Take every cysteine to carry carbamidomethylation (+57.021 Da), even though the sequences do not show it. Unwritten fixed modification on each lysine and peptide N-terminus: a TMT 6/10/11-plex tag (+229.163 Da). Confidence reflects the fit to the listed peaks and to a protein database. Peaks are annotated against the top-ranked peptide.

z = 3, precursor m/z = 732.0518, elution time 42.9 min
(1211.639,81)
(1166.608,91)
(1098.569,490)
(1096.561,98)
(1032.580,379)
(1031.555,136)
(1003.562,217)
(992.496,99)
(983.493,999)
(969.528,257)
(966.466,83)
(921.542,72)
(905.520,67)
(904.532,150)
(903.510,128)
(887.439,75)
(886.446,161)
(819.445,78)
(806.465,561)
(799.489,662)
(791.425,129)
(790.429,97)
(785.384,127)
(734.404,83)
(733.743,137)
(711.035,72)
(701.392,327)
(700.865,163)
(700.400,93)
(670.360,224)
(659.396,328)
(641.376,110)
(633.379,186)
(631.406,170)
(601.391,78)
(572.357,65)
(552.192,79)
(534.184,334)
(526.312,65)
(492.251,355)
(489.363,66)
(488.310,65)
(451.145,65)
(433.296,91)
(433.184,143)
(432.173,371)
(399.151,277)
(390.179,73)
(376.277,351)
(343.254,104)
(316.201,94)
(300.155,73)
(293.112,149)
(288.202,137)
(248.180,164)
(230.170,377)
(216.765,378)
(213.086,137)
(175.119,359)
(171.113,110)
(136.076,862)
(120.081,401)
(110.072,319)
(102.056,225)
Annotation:
m/z 175.119: y1
m/z 288.202: y2
m/z 670.360: y6
m/z 785.384: y7
m/z 886.446: y8
m/z 983.493: y9
m/z 492.251: y9++
m/z 1096.561: y10
m/z 343.254: b1
m/z 572.357: b3
m/z 659.396: b4
m/z 806.465: b5
m/z 969.528: b6
m/z 1098.569: b7
m/z 1211.639: b8
m/z 966.466: y9-NH3
m/z 641.376: b4-H2O
m/z 293.112: internal YE
m/z 102.056: Imm-E
m/z 110.072: Imm-H
m/z 120.081: Imm-F
m/z 136.076: Imm-Y
m/z 230.170: intact tag
Ranked matches:
  IQTSFYELPTDSHASLR | near certain
Modified residues: only the fixed ones; Elemental formula: C95[13C]4H153N24[15N]O31; Calculated mass: 2193.1269 Da; Error: +3.0 ppm; Share of listed intensity explained: 51%; Bond coverage: 12 of 16; Measured neutral mass: 2193.134 Da; Order taken from the database: Q2-T3, S12-S15

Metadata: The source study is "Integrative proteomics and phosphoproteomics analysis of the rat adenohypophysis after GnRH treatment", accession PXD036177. The sample material stems from Rattus norvegicus. Experimental condition: material: adenohypophysis; multiplexed conditions: negative control and GnRH (gonadorelin) treated. The protein sample was treated with trypsin for digestion. Acquisition: HCD on Q Exactive HF.